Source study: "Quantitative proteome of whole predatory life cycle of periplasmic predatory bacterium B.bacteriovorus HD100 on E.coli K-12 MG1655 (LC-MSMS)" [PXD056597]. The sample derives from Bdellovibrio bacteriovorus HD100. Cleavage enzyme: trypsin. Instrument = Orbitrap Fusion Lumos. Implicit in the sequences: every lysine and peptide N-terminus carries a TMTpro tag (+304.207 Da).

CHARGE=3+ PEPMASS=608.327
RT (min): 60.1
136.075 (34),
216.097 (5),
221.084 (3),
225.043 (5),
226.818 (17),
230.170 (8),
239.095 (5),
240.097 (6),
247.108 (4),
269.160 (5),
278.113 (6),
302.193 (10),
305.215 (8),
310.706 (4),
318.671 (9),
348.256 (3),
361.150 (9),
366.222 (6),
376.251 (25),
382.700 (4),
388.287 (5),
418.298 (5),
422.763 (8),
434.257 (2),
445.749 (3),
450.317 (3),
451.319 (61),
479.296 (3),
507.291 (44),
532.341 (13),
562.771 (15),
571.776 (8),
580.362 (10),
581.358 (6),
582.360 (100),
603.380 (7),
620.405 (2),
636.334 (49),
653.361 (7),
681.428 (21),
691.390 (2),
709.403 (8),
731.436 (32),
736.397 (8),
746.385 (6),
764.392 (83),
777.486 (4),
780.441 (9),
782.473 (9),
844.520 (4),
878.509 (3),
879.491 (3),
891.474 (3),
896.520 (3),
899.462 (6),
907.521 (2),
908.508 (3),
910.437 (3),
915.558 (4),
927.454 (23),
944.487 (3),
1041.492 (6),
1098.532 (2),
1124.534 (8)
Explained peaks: 451.32 y1 | 582.36 y2 | 681.43 y3 | 782.47 y4 | 896.52 y5 | 376.25 b1 | 507.29 b2 | 636.33 b3 | 764.39 b4 | 927.45 b5 | 1041.49 b6 | 878.51 y5-H2O | 879.49 y5-NH3 | 746.39 b4-H2O | 910.44 b5-NH3 | 1124.53 b7-H2O | 348.26 a1 | 479.30 a2 | 736.40 a4 | 899.46 a5 | 216.10 internal-NT | 278.11 internal-YN | 136.08 imm(Y) | 305.22 tag ion
Match: AMEQYNTVMK (0.99)
Monoisotopic mass: 1821.9614 Da
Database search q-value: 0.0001
Protein match: Uncharacterized protein (Bd0225, Q6MR73)
Position in protein: 160-169